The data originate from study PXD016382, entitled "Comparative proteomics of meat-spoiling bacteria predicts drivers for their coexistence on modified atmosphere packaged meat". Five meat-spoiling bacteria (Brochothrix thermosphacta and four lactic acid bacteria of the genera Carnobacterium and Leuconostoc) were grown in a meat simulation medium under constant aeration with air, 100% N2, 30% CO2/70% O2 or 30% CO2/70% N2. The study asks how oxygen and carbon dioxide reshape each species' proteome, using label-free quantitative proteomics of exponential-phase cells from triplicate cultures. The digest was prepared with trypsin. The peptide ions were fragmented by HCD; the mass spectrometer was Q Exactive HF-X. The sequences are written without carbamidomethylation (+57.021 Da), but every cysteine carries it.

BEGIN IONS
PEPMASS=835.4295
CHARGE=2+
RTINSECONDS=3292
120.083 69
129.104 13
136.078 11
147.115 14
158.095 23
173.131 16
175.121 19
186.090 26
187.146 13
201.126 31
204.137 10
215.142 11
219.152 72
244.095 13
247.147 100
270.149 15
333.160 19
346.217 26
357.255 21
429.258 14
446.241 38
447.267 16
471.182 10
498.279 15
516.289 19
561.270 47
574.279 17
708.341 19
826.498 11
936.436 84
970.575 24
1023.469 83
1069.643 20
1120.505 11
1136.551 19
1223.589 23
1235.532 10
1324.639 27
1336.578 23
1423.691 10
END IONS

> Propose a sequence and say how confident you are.
- FVVTSISPMFN(+0.98)GNQK (confidence 99%)

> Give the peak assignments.
b2 247.147, y8 936.436, y9 1023.469, a2 219.152, immonium F 120.083, y5 561.270, y4 446.241, int VT 201.126, y12 1324.639, b3 346.217, y11 1223.589, b5-H2O 516.289, y10 1136.551, y6 708.341, b4 447.267, int VT-CO 173.131, b4-H2O 429.258, y1 147.115, y1-H2O 129.104

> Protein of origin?
TetR/AcrR family transcriptional regulator (RAK27_12820, A0AAW9K5Q6, Carnobacterium maltaromaticum), residues 160 to 174.

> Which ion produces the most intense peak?
Peak m/z 247.147 -> b2: the first 2 residues (FV), charge 1+.